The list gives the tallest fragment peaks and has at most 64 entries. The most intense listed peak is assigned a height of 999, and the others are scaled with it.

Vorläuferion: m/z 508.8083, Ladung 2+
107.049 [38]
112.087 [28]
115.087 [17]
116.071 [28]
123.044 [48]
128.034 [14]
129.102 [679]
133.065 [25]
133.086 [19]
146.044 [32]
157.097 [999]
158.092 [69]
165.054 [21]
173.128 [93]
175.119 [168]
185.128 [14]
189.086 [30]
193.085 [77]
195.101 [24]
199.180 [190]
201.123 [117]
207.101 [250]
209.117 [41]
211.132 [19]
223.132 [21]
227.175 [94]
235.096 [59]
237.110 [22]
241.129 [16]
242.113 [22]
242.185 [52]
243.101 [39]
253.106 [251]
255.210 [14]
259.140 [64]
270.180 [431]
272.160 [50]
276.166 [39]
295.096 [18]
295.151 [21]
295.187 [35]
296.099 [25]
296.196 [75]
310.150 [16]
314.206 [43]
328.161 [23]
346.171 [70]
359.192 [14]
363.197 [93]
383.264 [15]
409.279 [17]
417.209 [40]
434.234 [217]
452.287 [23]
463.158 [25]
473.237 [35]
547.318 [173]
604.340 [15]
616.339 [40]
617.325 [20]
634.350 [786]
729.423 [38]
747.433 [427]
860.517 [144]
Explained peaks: 175.119 (y1 +R), 276.166 (y2 +T), 363.197 (y3 +S), 434.234 (y4 +A), 547.318 (y5 +L), 634.350 (y6 +S), 747.433 (y7 +I), 860.517 (y8 +L), 157.097 (b1 +(+43.01)-L), 270.180 (b2 +L), 383.264 (b3 +I), 158.092 (y1-17), 259.140 (y2-17), 346.171 (y3-17), 417.209 (y4-17), 616.339 (y6-18), 617.325 (y6-17), 729.423 (y7-18), 452.287 (b4-18), 129.102 (a1), 242.185 (a2), 173.128 (IS-28 internal), 185.128 (LA internal), 189.086 (ST internal), 199.180 (LI-28 internal), 201.123 (IS internal), 227.175 (LI internal), 272.160 (SLA internal), 296.196 (LIS-18 internal), 314.206 (LIS internal), 359.192 (SLAS internal), 112.087 (Imm-R-17)
Best hit: (+43.01)-LLISLASTR
Match confidence: probable, 85%
Calculated monoisotopic mass: 1015.6026 Da
Intensity explained: 80%
Bonds covered: 8 of 8
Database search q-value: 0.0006
Protein match: Ig-like domain-containing protein (A0ABK0L243)
Protein positions: 72-80
Protein's organism: Rattus norvegicus
Measured neutral mass: 1015.602 Da
Residues the ladder does not order: none

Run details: Sample source (organism): Rattus norvegicus. The sample: method: nanoLC-MS/MS, data-dependent acquisition, label-free. Peptides were produced with trypsin as the protease.